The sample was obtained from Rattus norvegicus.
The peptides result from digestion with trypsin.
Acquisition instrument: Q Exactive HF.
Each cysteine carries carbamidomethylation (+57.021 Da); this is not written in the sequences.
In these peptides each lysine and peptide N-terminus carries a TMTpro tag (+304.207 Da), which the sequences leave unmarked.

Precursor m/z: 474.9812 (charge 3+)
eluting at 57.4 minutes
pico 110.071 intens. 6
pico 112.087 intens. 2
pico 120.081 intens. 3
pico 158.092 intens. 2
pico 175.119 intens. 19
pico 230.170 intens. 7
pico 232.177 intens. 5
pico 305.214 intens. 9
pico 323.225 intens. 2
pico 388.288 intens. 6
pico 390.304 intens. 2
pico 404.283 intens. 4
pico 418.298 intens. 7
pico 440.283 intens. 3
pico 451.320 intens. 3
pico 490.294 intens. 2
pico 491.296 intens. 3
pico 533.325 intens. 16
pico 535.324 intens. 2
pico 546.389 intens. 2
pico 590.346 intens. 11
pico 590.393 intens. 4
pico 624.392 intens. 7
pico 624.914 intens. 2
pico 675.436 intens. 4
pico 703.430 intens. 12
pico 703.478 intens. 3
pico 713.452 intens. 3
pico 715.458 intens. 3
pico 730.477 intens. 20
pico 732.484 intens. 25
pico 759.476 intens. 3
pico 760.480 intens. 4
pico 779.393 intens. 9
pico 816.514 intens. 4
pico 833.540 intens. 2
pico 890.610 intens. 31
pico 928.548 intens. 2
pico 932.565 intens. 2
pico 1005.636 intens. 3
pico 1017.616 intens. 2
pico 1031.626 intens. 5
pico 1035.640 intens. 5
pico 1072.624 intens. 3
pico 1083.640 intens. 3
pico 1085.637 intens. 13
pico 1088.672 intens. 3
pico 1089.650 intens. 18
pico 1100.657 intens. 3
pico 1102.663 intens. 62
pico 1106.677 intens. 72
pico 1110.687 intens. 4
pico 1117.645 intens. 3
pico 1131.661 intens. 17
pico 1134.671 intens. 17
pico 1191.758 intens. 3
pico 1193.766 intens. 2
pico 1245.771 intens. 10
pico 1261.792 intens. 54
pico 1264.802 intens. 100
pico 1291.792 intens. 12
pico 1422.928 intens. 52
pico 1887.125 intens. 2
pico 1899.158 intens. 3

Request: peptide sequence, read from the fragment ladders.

The precursor sits at m/z 474.9812 with charge 3+, so the neutral mass is 1421.922 Da.

The y ions, taken from the C-terminus, build up from water plus a proton (19.018):
y1 175.119: +156.101 = R
y(n) 890.610: +715.491 = a gap of unknown composition
y(n) 1005.636: +115.026 = D
Subtracting the last y ion from MH+: 417.29 = L/I with the terminal +304.21

b series, read from the N-terminus, beginning at a proton (1.007):
b1 418.298: +417.291 = L/I with the terminal +304.21
b2 533.325: +115.027 = D
b3 590.346: +57.021 = G
b4 703.430: +113.084 = L/I
b5 816.514: +113.084 = L/I
What remains between the final b ion and the whole peptide (MH+, less water)? 588.40 = a gap that fits K(+304.21) + R (order open)

b 816.514 plus y 175.119 differs from the neutral mass plus two protons by 432.30 = K(+304.21)

Match: LDGLLKR, calculated mass 1421.922 Da. The mass differences alone cannot distinguish L from I.

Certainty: near certain
Matched peaks: 112.09 (imm. R-NH3) | 158.09 (y1-NH3) | 175.12 (y1) | 305.21 (intact tag) | 390.30 (a1) | 418.30 (b1) | 533.33 (b2) | 590.35 (b3) | 590.39 (y2-NH3) | 624.91 (b6(2+)) | 675.44 (a4) | 703.43 (b4) | 703.48 (y3-NH3) | 816.51 (b5) | 890.61 (y5) | 1005.64 (y6) | 1422.93 (parent)